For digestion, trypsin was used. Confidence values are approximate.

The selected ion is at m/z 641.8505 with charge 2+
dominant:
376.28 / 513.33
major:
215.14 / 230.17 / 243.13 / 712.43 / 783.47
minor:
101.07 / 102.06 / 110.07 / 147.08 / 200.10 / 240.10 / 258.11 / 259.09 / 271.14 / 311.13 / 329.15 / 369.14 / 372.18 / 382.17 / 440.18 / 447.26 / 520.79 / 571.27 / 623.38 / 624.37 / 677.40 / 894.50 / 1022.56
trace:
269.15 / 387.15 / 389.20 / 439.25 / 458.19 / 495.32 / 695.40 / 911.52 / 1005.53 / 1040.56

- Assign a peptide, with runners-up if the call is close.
  LEEQAAQHK[TMT6plex]
Certainty: very high
Could also be: none found

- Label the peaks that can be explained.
  101.07 = Imm-Q; 102.06 = Imm-E; 110.07 = Imm-H; 200.10 = int. QA; 215.14 = a2; 230.17 = whole tag; 240.10 = int. EQ-H2O; 243.13 = b2; 258.11 = int. EQ; 259.09 = int. EE; 271.14 = int. QAA; 311.13 = int. EQA-H2O; 329.15 = int. EQA; 369.14 = int. EEQ-H2O; 372.18 = b3; 376.28 = y1; 387.15 = int. EEQ; 458.19 = int. EEQA; 495.32 = y2-H2O; 513.33 = y2; 520.79 = y7++; 571.27 = b5; 623.38 = y3-H2O; 624.37 = y3-NH3; 695.40 = y4-NH3; 712.43 = y4; 783.47 = y5; 894.50 = y6-NH3; 911.52 = y6; 1022.56 = y7-H2O; 1040.56 = y7